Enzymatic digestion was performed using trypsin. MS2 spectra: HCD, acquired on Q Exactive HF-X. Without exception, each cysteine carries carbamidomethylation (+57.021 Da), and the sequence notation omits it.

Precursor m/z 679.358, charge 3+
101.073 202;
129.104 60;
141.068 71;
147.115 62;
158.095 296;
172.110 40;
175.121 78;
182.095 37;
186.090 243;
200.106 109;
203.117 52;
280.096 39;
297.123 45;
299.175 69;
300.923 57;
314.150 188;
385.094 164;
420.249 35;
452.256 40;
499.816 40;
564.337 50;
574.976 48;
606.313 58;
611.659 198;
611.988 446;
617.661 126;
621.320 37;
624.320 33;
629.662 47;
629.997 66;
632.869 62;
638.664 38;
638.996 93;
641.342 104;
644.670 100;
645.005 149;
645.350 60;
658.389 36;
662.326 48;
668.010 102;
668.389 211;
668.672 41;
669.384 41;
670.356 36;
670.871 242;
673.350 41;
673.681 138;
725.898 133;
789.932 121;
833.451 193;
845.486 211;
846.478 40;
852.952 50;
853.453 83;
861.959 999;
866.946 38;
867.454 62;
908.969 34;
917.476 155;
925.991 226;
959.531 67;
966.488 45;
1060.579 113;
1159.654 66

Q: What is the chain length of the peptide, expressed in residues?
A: 19 amino acid residues.

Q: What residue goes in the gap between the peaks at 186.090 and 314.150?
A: The distance between the peaks is 128.060, which fits the residue mass of glutamine (Q), 128.059.

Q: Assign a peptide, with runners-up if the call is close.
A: NAQGSQDAHEAIRPSSVLR - very strong, 99%

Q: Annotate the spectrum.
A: 175.121 y1, 499.816 y9^2, 564.337 y10^2, 632.869 y11^2, 668.389 y12^2, 725.898 y13^2, 789.932 y14^2, 833.451 y15^2, 861.959 y16^2, 574.976 y16^3, 925.991 y17^2, 617.661 y17^3, 641.342 y18^3, 186.090 b2, 314.150 b3, 852.952 y16-18^2, 853.453 y16-17^2, 917.476 y17-17^2, 297.123 b3-17, 158.095 a2, 673.350 precursor-18^3, 673.681 precursor-17^3, 101.073 Q immonium
Likely interfering peptide: QAVTNPNTISSVK (2+), giving 147.115 y1, 200.106 b2, 299.175 b3, 420.249 y4, 845.486 y8, 959.531 y9, 1060.579 y10, 1159.654 y11